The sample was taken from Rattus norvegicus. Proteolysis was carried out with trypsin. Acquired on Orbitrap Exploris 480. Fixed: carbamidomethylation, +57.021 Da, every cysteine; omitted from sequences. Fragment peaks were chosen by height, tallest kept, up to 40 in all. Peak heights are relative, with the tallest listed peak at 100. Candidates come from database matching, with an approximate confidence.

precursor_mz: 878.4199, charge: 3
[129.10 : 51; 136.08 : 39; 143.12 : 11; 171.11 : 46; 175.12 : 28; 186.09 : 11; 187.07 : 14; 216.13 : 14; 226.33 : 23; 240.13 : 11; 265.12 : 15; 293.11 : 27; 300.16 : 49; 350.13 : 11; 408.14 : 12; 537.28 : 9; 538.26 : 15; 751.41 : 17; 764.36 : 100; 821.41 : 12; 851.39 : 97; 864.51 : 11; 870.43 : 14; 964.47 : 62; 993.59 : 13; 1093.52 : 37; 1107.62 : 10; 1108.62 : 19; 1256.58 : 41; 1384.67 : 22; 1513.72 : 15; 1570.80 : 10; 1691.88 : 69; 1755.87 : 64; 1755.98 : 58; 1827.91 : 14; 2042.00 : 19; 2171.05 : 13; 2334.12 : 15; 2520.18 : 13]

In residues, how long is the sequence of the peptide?
22 amino acid residues.

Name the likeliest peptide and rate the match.
1. LGEYEDVSKVEKYEISPEAYER, probability 90%

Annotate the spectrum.
175.12 = y1, 538.26 = y4, 764.36 = y6, 851.39 = y7, 964.47 = y8, 1093.52 = y9, 1256.58 = y10, 1384.67 = y11, 1513.72 = y12, 1827.91 = y15, 2042.00 = y17, 2171.05 = y18, 2334.12 = y19, 2520.18 = y21, 171.11 = b2, 300.16 = b3, 143.12 = a2, 187.07 = int GE, 216.13 = int SK, 265.12 = int EY-CO, 293.11 = int EY, 350.13 = int GEY, 408.14 = int YED, 136.08 = immonium Y

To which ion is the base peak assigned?
Ion y6 is the peak at m/z 764.36: the last 6 residues (PEAYER), charge 1+.

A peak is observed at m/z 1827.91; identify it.
Peak at m/z 1827.91, assigned y15: the last 15 residues (SKVEKYEISPEAYER), charge 1+.

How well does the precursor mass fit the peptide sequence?
Expected m/z 878.4254; deviation -6.3 ppm.